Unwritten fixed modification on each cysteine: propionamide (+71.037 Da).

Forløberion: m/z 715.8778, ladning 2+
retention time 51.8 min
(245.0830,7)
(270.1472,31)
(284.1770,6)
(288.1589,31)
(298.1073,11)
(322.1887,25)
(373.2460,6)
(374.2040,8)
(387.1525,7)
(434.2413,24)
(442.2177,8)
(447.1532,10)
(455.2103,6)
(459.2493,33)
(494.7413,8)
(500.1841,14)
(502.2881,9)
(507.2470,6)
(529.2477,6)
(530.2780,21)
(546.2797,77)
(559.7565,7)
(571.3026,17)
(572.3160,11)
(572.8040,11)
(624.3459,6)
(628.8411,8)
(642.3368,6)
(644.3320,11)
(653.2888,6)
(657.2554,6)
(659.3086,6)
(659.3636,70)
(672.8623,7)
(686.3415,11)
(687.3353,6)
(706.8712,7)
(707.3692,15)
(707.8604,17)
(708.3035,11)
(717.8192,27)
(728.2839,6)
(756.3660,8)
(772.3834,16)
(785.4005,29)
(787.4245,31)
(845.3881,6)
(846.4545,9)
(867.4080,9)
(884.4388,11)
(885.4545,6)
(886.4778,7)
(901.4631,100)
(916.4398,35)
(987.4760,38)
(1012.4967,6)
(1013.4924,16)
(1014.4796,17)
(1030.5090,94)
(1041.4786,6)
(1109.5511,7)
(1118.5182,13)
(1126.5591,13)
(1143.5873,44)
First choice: SSLLENQISHFR (0.99)
Theoretical neutral mass: 1429.7314 Da
Matched intensity: 62%
Bonds covered: 9 of 11
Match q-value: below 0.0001
Source protein: Calcium-dependent secretion activator 2 (CADPS2, Q86UW7)
Protein's organism: Homo sapiens
Precursor neutral mass: 1429.741 Da
Termini: one end was not made by the enzyme
Annotation: y2 = 322.1887 | y3 = 459.2493 | y4 = 546.2797 | y5 = 659.3636 | y6 = 787.4245 | y7 = 901.4631 | y8 = 1030.5090 | y9 = 1143.5873 | y10(2+) = 628.8411 | b3 = 288.1589 | b5 = 530.2780 | b6 = 644.3320 | b7 = 772.3834 | b8 = 885.4545 | b10 = 1109.5511 | y3-17 = 442.2177 | y4-17 = 529.2477 | y5-17 = 642.3368 | y7-17 = 884.4388 | y8-18 = 1012.4967 | y8-17 = 1013.4924 | y8-17(2+) = 507.2470 | y9-17 = 1126.5591 | b3-18 = 270.1472 | a5 = 502.2881 | prec-18(2+) = 706.8712 | prec-17(2+) = 707.3692

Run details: In terms of species, the sample is from Homo sapiens. Pathological Tau was isolated from post-mortem brains of people with different tauopathies (Alzheimer disease, familial AD, chronic traumatic encephalopathy, corticobasal degeneration, Pick's disease, progressive supranuclear palsy, dementia with Lewy bodies) and healthy controls to map disease-specific post-translational modifications. This subset holds data-dependent acquisition runs of sarkosyl-insoluble Tau fractions from Alzheimer disease and chronic traumatic encephalopathy cases. Experimental condition: material: cerebral cortex; clinical group: Alzheimer disease; extract: sarkosyl-insoluble fraction. Digestion was done with trypsin. The mass spectrometer was timsTOF Pro.